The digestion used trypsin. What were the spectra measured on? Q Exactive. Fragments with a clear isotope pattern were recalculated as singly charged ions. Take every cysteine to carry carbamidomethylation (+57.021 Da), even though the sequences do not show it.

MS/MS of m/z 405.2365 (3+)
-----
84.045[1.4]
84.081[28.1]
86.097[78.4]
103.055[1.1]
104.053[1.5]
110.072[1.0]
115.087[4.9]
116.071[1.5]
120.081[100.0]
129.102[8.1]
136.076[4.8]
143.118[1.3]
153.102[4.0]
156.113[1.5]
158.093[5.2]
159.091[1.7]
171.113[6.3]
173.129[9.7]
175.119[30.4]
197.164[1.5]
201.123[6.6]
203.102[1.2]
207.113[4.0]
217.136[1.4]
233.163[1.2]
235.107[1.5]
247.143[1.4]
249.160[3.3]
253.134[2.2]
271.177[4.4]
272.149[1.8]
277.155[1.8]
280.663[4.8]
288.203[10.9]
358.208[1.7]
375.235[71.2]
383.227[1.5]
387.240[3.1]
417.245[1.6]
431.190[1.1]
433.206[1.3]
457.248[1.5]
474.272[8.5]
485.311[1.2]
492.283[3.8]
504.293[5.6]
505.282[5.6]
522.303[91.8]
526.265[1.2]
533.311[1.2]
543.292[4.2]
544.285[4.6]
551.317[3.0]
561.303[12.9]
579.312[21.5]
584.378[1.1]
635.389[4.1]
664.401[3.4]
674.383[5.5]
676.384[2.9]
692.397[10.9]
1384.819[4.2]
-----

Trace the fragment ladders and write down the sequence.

At charge 3+, a precursor m/z of 405.2365 gives a neutral mass of 1212.688 Da.

From the C-terminus, the y series, with water plus one proton (19.018) as its origin:
y1 175.119: +156.101 = R
y2 288.203: +113.084 = L/I
y3 375.235: +87.032 = S
y4 522.303: +147.068 = F
y5 635.389: +113.086 = L/I
From the last y ion to the whole peptide (MH+): 578.31 = residues not identified by this step

Stepping through the b ions from the N-terminus, beginning from a proton (1.007):
b ion 492.283: +491.276 = residues not identified by this step
b ion 579.312: +87.029 = S
b ion 692.397: +113.085 = L/I

These steps get as far as <gap 491.276>SLFSLR, leaving the gaps open. L = Leu or Ile.

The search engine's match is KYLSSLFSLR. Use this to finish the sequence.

KYLS weighs 491.274, for the gap of 491.276.
Whole peptide: calculated 1212.687 Da, measured 1212.688.

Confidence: almost certain
Fragment annotation:
Imm-K-17 84.081
Imm-L/I 86.097
Imm-F 120.081
Imm-Y 136.076
y1-17 158.093
internal LS-28 173.129
y1 175.119
internal LS 201.123
internal FS-28 207.113
internal FS 235.107
internal YL-28 249.160
y2-17 271.177
internal YL 277.155
y2 288.203
y3-17 358.208
y3 375.235
b3-18 387.240
b4-18 474.272
b4 492.283
y4-18 504.293
y4-17 505.282
y4 522.303
a5 551.317
b5-18 561.303
b5 579.312
y5 635.389
a6 664.401
b6-18 674.383
b6 692.397